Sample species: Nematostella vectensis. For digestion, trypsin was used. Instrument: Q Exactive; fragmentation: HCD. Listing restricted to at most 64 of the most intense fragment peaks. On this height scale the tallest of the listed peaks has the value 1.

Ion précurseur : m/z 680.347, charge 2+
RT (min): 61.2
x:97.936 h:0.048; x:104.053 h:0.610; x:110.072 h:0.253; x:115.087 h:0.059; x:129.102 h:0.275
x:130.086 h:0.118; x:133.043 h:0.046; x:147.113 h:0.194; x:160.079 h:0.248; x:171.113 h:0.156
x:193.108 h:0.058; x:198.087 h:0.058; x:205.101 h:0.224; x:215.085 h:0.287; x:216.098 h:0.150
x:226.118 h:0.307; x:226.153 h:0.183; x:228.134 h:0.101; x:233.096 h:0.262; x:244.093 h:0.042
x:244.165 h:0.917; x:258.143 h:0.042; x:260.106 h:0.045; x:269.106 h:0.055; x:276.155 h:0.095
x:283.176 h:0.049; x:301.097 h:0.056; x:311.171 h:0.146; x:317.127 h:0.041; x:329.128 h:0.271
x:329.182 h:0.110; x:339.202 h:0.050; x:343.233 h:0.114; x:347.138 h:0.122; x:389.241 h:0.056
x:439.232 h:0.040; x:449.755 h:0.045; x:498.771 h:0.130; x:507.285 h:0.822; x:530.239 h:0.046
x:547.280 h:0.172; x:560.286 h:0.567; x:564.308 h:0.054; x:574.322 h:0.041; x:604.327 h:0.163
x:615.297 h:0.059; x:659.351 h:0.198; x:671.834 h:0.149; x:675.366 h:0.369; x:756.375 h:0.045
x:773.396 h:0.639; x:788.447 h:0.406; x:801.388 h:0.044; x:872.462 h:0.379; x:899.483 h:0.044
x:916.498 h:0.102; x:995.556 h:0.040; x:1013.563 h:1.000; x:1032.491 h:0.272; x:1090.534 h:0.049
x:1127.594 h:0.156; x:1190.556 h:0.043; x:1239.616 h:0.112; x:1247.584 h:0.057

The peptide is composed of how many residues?
The peptide is 12 residues long.

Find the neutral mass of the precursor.
Taking the proton mass 1.00728 off the m/z and then multiplying by 2 gives 1358.679 Da.

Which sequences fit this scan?
MTNPQLANTLEK [0.99]

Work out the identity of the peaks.
y1 at 147.113, y2 at 276.155, y3 at 389.241, y5 at 604.327, y6 at 675.366, y7 at 788.447, y9 at 1013.563, y9^2+ at 507.285, y10 at 1127.594, y10^2+ at 564.308, b2 at 233.096, b3 at 347.138, b7 at 756.375, y1-H2O at 129.102, y1-NH3 at 130.086, y2-H2O at 258.143, y6-H2O^2+ at 329.182, y8-NH3 at 899.483, y8-H2O^2+ at 449.755, y9-H2O at 995.556, y9-NH3^2+ at 498.771, b2-H2O at 215.085, b3-H2O at 329.128, a2 at 205.101, parent-NH3^2+ at 671.834, TN-H2O internal at 198.087, TN internal at 216.098, PQ internal at 226.118, PQL internal at 339.202, imm M at 104.053
Looks chimeric with: LGGTC[+57.0215]VNVGC[+57.0215]VPK (2+), giving b2 at 171.113, b3 at 228.134, y2 at 244.165, y3 at 343.233, y5 at 560.286, y6 at 659.351, y7 at 773.396, b8 at 801.388, y8 at 872.462, y9 at 1032.491, y12 at 1247.584